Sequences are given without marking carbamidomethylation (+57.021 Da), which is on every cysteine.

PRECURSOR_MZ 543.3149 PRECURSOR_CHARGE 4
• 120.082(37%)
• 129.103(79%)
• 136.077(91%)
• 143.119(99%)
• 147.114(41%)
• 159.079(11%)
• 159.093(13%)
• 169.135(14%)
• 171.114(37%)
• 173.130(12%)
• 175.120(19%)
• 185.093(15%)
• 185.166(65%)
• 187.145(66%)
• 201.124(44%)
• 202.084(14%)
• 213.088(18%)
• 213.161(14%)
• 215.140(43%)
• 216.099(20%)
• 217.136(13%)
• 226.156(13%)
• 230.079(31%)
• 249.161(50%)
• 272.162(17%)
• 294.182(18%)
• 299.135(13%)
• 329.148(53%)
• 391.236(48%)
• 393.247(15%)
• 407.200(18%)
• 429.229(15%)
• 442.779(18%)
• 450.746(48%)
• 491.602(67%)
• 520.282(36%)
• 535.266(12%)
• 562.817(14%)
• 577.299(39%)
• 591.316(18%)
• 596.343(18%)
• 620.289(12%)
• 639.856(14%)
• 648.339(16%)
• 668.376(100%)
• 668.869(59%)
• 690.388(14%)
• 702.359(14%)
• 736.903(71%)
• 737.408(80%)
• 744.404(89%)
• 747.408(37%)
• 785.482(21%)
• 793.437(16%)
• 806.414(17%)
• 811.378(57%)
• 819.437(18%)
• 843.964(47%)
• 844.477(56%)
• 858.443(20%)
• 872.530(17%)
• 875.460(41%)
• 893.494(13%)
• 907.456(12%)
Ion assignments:
| m/z | ion |
|---|---|
| 175.120 | y1 |
| 785.482 | y6 |
| 393.247 | y6²⁺ |
| 442.779 | y7²⁺ |
| 639.856 | y11²⁺ |
| 668.376 | y12²⁺ |
| 736.903 | y13²⁺ |
| 491.602 | y13³⁺ |
| 793.437 | y14²⁺ |
| 843.964 | y15²⁺ |
| 893.494 | y16²⁺ |
| 171.114 | b2 |
| 272.162 | b3 |
| 143.119 | a2 |
| 120.082 | immonium F |
| 737.408 | y13²⁺ 13C |
Best match: GLTLVTIHGAGHEVPLFRPR
Confidence in the match: 99%
Formula: C99H160N30O25
Error: +6.2 ppm
Cleavages seen: 11 of 19
Protein's organism: Arabidopsis thaliana
Measured neutral mass: 2169.230 Da
Stretches of unproven order: G1-L2, A10-E13, P15-P19

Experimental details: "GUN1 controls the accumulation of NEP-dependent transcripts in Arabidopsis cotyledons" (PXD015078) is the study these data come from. The sample originates from Arabidopsis thaliana. Conditions of this sample: strain: Col-0; genotype: wild type; material: seedlings (cotyledons); treatment: lincomycin; time: 6 days after sowing; extract: soluble protein fraction. Proteins were proteolysed with trypsin. The mass spectrometer was Q Exactive.